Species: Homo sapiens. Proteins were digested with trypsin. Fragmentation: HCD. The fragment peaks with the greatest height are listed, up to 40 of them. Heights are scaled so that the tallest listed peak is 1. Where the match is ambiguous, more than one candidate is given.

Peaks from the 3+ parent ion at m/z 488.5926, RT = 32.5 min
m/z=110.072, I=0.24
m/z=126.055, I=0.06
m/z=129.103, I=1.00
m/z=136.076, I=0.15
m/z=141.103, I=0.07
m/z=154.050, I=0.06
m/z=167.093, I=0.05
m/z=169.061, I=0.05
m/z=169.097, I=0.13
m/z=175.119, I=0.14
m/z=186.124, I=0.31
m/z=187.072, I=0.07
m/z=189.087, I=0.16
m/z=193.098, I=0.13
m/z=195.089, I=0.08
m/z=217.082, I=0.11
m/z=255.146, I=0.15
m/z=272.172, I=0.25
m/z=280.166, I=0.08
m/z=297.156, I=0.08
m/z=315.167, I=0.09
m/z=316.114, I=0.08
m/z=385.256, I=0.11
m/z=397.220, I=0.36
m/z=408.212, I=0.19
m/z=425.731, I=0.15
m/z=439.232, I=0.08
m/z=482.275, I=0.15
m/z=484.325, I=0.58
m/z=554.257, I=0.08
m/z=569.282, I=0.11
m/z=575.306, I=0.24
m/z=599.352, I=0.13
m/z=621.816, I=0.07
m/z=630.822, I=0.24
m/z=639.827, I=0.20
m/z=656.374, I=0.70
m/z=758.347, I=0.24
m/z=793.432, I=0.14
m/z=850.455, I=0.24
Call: GKEGQ(deam)LGHGDVLPR - secure, 99%
Calculated mass: 1462.7528 Da | Mass error: +2.1 ppm | Matched intensity: 66% | Protein match: Alsin (ALS2, Q96Q42) | Protein positions: 534-547 | Order taken from the database: G1-K2, G4-Q5
Assigned peaks: immonium H (110.072) | internal GH-CO (167.093) | internal EG-H2O (169.061) | b2-NH3 (169.097) | y1 (175.119) | b2 (186.124) | internal EG (187.072) | internal GH (195.089) | y2-NH3 (255.146) | y2 (272.172) | b3-H2O (297.156) | b3 (315.167) | internal EGQ(deam) (316.114) | y3 (385.256) | y7++ (397.220) | y8++ (425.731) | y9++ (482.275) | y4 (484.325) | y11++ (575.306) | y5 (599.352) | y12-H2O++ (630.822) | y12++ (639.827) | y6 (656.374) | y7 (793.432) | y8 (850.455)